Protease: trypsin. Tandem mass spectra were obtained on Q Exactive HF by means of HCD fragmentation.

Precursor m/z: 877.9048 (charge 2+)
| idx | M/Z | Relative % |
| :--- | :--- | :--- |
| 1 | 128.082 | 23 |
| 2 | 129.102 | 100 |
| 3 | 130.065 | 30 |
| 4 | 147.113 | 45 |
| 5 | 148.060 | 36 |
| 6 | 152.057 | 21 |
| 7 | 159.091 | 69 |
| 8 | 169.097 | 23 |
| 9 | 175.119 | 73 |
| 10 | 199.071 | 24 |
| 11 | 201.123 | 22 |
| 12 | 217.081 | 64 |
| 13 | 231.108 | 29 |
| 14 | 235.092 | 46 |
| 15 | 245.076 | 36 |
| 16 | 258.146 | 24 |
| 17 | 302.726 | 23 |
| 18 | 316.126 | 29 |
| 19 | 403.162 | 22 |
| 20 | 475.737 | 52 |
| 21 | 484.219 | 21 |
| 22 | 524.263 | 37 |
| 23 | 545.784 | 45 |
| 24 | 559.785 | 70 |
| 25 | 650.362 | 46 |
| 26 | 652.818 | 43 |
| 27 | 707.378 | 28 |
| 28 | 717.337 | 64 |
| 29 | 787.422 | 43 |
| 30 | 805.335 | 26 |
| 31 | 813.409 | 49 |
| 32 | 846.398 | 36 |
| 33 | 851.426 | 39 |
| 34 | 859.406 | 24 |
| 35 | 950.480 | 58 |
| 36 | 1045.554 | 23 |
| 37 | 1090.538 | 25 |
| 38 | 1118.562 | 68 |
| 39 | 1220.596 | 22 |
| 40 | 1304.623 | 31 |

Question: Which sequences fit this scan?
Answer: KIEAQHENPAWESSE
Confidence in the match: confident, 99%
Could also be: nothing close

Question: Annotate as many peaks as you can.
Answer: y1 (148.06), imm. W (159.09), internal PA (169.10), y2-H2O (217.08), y2 (235.09), internal WE (316.13), internal WES (403.16), b8(2+) (475.74), internal PAWE (484.22), b9(2+) (524.26), b10(2+) (559.79), b11(2+) (652.82), b6 (707.38), b12(2+) (717.34), y7 (805.34), b8 (950.48), b10 (1118.56), b11 (1304.62)

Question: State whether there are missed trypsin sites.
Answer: Cleavage did not occur after K1; the total is 1.

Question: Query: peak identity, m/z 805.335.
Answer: m/z 805.335 is y7: the last 7 residues (PAWESSE), charge 1+.